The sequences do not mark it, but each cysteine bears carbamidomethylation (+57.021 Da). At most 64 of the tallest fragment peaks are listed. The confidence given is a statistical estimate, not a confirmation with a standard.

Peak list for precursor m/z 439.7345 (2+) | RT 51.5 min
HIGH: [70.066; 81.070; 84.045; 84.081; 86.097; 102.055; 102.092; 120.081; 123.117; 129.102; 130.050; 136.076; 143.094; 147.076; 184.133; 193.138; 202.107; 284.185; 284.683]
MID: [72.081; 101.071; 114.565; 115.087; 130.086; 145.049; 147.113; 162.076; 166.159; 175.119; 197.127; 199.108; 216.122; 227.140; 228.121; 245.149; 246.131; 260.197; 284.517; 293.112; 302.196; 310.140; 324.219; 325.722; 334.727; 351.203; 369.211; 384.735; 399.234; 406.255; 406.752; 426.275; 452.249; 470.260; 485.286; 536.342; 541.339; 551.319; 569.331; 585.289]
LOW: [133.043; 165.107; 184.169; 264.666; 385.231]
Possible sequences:
1. TPLGTVYQ (firm)
PTMs: none
Molecular formula: C40H63N9O13
Calculated monoisotopic mass: 877.4545 Da
Share of listed intensity explained: 38%
Backbone bonds with an ion: 5 of 7
Residues the ladder does not order: T1-P2, L3-G4
Identified fragments: 70.066 is imm P, 72.081 is imm V, 84.045 is imm Q-NH3, 86.097 is imm L/I, 101.071 is imm Q, 130.050 is y1-NH3, 136.076 is imm Y, 147.076 is y1, 199.108 is b2, 293.112 is y2-NH3, 310.140 is y2, 351.203 is b4-H2O, 369.211 is b4, 452.249 is b5-H2O, 470.260 is b5, 551.319 is b6-H2O, 569.331 is b6

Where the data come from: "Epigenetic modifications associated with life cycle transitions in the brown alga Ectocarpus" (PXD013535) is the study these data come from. The sample originates from Ectocarpus siliculosus. Recorded for this sample: strain: Ec32; material: histones from isolated nuclei; extract: acid-extracted histones, SDS-PAGE gel band, protease digest. The peptides result from digestion with trypsin. Fragment spectra were generated by HCD and measured on Q Exactive HF-X.